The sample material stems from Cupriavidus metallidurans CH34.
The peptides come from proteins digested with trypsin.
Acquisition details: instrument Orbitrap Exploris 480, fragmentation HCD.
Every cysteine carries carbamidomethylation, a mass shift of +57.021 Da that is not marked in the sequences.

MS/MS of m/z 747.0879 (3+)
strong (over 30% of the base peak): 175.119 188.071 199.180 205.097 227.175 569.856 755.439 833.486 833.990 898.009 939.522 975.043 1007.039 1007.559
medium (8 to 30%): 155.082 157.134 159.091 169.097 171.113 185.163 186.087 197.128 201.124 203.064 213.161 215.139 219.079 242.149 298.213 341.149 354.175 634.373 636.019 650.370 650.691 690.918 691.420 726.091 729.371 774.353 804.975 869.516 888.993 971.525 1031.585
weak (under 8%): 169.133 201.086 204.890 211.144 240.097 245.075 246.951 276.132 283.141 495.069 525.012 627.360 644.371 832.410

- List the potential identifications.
  LLAM(ox)EGVELEIRPAALSAIAR
Conf.: 99%
Close rivals: none found

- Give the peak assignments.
  175.119: y1, 869.516: y9, 569.856: y11 2+, 634.373: y12 2+, 690.918: y13 2+, 755.439: y14 2+, 804.975: y15 2+, 833.486: y16 2+, 898.009: y17 2+, 971.525: y18 2+, 1007.039: y19 2+, 227.175: b2, 298.213: b3, 888.993: y17-H2O 2+, 939.522: y18-CH4SO 2+, 975.043: y19-CH4SO 2+, 199.180: a2, 169.097: internal PA, 201.124: internal LS, 219.079: internal AM(ox), 691.420: y13 2+ 13C, 833.990: y16 2+ 13C

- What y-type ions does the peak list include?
  y1, y9, y11, y12, y13, y14, y15, y16, y17, y18 and y19.